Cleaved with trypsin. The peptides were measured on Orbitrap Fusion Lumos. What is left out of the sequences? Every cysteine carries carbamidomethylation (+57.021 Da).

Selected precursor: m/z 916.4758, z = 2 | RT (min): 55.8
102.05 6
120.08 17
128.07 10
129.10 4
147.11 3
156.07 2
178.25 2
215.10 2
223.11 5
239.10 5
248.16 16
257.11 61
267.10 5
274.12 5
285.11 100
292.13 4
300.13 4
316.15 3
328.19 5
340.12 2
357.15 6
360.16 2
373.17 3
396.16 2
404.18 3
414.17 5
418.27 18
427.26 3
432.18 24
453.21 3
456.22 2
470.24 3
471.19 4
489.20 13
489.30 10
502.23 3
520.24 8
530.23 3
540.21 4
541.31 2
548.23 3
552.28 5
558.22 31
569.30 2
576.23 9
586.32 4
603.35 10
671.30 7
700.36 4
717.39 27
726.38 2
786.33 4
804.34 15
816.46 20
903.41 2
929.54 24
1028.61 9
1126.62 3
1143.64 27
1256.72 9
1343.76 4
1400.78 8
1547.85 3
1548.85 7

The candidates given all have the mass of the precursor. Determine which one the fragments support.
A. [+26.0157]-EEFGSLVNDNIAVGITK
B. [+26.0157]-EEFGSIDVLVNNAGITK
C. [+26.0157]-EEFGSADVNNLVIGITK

Answer: B, [+26.0157]-EEFGSIDVLVNNAGITK. Ion matches (b and y): 13 for A, 21 for B and 12 for C.

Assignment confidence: 0.90
Assignments: 285.11 is b2; 257.11 is a2; 558.22 is b5-H2O; 717.39 is y7; 1143.64 is y11; 432.18 is b3; 929.54 is y9; 816.46 is y8; 418.27 is y4; 120.08 is immonium F; 248.16 is y2; 804.34 is b7; 489.20 is b4; 603.35 is y6; 489.30 is y5; 128.07 is a1; 1256.72 is y12; 576.23 is b5; 1028.61 is y10; 1400.78 is y14; 671.30 is b6-H2O; 102.05 is immonium E; 357.15 is int(NNAG); 414.17 is b3-H2O; 328.19 is int(IDV); 267.10 is b2-H2O; 274.12 is int(FGS-H2O); 700.36 is y7-NH3; 471.19 is b4-H2O; 1343.76 is y13; 786.33 is b7-H2O; 292.13 is int(FGS); 586.32 is y6-NH3; 300.13 is int(NNA); 129.10 is y1-H2O; 373.17 is int(GSID); 1547.85 is y15; 316.15 is int(SID); 404.18 is a3; 147.11 is y1; 427.26 is int(DVLV); 548.23 is a5; 1126.62 is y11-NH3; 903.41 is b8; 156.07 is b1; 215.10 is int(DV)